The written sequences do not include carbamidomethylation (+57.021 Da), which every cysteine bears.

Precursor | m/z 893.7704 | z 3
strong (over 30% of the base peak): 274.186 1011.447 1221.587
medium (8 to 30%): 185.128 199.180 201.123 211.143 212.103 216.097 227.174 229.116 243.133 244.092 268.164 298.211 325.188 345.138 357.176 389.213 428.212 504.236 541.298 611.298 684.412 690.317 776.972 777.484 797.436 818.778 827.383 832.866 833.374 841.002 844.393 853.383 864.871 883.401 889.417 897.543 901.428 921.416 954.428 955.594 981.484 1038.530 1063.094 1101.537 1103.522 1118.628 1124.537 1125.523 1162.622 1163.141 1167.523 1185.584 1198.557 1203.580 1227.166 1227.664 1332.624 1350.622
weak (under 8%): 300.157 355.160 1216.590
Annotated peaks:
274.19 y2
389.21 y3
504.24 y4
690.32 y5
853.38 y6
954.43 y7
1011.45 y8
1124.54 y9
1221.59 y10
611.30 y10(2+)
1350.62 y11
216.10 b2
345.14 b3
844.39 b8
901.43 b9
1203.58 y10-18
1332.62 y11-18
827.38 b8-17
883.40 b9-18
1198.56 b12-18
201.12 SI internal
211.14 PL internal
229.12 LD internal
243.13 EL internal
268.16 PLG internal
Candidate peptides:
#1 NTELDTGLGLDSIEPLGTYWDDVR [90%]
Modified residues: none; Theoretical neutral mass: 2678.2712 Da; Error: +6.8 ppm; Matched intensity: 52%; Bonds covered: 14 of 23; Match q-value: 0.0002; Measured neutral mass: 2678.289 Da

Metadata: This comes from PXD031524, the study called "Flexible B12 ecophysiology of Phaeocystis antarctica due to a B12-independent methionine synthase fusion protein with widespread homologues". Sampled organism(s): Phaeocystis antarctica. The proteins underwent trypsin digestion. Which instrument? Q Exactive.